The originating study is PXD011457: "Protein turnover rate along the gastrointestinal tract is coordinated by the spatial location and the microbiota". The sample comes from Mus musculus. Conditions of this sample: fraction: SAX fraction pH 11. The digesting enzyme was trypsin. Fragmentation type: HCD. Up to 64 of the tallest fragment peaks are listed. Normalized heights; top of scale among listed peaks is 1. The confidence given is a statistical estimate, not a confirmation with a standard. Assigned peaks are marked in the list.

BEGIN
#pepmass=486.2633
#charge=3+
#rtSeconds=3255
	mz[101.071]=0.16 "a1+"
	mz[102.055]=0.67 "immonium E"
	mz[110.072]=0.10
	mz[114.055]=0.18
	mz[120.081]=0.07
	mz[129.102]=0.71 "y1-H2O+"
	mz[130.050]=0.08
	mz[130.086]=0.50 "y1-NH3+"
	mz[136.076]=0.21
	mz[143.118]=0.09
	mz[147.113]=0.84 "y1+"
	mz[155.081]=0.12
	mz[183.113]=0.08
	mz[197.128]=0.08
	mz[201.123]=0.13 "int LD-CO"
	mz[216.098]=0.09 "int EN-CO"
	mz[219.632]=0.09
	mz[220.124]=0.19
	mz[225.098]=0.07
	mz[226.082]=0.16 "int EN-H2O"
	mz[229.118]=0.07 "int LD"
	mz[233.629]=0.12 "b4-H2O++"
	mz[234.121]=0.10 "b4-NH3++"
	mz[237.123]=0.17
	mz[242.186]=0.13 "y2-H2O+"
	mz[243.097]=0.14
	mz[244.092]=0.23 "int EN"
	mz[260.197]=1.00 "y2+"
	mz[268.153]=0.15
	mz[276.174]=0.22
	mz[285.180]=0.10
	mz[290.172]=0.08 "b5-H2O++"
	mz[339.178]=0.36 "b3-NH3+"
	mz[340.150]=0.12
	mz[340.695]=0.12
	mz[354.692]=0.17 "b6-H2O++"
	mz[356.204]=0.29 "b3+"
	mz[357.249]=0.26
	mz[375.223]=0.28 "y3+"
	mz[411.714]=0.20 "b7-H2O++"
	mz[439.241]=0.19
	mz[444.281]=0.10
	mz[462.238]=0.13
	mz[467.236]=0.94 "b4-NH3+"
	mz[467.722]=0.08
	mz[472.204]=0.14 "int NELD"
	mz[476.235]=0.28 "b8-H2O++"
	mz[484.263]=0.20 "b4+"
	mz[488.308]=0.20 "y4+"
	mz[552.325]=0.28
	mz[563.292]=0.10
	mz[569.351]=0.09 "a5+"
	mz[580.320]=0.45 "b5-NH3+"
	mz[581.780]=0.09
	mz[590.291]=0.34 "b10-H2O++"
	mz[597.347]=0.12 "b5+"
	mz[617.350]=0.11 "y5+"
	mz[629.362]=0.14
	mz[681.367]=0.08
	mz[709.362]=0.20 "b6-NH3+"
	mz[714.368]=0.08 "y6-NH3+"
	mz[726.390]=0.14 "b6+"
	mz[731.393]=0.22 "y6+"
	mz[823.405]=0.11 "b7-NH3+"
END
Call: QARQLENELDLK
Certainty: near certain
Other possibilities: none close
Modifications: none
Elemental formula: C61H105N19O22
Mass error: -0.1 ppm
Backbone bonds with an ion: 9 of 11
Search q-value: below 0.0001
From protein: Golgi SNAP receptor complex member 1 (Gosr1, O88630)
Position in protein: 15-26
Neutral mass: 1455.768 Da
Residues whose order the peaks leave open: Q1-R3